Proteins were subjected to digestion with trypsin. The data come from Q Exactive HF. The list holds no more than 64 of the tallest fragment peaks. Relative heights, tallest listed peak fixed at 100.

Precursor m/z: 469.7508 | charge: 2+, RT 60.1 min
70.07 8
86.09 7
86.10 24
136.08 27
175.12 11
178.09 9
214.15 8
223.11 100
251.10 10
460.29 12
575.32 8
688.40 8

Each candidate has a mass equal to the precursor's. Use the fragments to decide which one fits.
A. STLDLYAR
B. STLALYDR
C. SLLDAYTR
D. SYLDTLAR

D, that is, SYLDTLAR. Matched b and y ions: 1 for A, 1 for B, 1 for C and 5 for D.

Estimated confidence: 0.99
Assigned peaks: immonium L/I at 86.10 | immonium Y at 136.08 | y1 at 175.12 | a2 at 223.11 | b2 at 251.10 | y4 at 460.29 | y5 at 575.32 | y6 at 688.40